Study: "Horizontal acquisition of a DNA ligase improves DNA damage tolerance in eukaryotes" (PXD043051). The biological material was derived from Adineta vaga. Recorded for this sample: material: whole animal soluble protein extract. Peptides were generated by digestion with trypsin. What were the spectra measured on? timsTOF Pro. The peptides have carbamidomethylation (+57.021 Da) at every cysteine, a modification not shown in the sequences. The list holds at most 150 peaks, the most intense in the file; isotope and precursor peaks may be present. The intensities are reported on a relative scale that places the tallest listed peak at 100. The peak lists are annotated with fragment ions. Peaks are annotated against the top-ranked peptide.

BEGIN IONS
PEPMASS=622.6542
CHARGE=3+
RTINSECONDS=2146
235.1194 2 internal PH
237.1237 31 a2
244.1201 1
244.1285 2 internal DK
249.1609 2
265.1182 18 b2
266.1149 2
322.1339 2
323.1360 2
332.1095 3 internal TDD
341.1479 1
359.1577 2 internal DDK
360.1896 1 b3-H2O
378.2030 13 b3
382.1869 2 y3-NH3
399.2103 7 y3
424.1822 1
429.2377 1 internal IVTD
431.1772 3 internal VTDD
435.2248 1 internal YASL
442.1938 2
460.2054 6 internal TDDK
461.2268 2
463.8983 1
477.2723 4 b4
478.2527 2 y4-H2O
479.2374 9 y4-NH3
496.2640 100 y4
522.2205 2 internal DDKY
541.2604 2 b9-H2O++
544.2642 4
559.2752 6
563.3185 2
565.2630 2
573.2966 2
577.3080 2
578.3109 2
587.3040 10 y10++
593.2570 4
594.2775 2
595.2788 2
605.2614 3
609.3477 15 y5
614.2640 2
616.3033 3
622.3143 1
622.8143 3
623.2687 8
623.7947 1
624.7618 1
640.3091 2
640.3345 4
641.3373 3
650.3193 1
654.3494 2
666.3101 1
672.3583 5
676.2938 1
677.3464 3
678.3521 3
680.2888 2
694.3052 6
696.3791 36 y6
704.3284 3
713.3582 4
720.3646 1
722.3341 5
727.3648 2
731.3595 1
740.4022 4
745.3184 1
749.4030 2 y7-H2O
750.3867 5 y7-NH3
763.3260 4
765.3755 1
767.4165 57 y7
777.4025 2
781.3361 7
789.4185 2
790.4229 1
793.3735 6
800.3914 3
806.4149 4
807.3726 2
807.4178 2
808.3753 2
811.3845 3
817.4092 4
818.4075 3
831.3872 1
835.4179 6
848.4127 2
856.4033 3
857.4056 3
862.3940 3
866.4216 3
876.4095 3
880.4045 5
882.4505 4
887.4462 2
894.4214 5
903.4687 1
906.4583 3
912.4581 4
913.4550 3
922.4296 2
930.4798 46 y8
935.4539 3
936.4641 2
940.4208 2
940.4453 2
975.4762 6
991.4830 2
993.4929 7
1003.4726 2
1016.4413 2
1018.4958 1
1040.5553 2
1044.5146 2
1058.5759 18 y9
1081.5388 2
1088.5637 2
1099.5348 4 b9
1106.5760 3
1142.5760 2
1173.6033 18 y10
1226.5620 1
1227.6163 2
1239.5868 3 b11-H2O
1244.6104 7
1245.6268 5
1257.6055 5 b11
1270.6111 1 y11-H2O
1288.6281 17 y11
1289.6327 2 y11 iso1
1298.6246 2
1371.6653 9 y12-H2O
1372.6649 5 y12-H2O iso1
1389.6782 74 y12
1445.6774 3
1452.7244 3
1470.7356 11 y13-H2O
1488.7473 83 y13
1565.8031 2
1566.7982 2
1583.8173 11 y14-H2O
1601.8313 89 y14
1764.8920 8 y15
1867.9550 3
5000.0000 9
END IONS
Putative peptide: TYIVTDDKYASLPHSR
ID confidence: 0.99
Cleavages seen: 13 of 15; Measured neutral mass: 1864.941 Da; Residues whose order the peaks leave open: H14-R16